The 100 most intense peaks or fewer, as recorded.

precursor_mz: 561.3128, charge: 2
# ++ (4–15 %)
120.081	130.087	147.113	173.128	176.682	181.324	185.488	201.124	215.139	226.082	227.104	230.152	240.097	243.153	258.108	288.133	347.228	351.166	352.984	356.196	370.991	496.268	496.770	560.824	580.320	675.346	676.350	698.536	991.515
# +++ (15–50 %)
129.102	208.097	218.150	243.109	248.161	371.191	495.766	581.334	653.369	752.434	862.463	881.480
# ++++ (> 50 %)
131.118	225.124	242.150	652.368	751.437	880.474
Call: LQEVASFVTK (confident)
Modifications: none | Elemental formula: C51H84N12O16 | Intensity explained: 74% | Protein: Thiamine-triphosphatase (THTPA, Q9BU02)
Ion assignments:
120.081 F immonium
129.102 y1-H2O
130.087 y1-NH3
147.113 y1
173.128 internal-VT-CO
201.124 internal-VT
225.124 b2-NH3
230.152 y2-H2O
240.097 internal-QE-H2O
242.150 b2
243.153 b2 isotope
248.161 y2
258.108 internal-QE
347.228 y3
371.191 b3
495.766 y9-H2O++
496.268 y9-H2O++ isotope
581.334 y5
652.368 y6
653.369 y6 isotope
751.437 y7
752.434 y7 isotope
862.463 y8-H2O
880.474 y8
881.480 y8 isotope
991.515 y9-NH3

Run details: Sample species: Homo sapiens. Fragmented by HCD.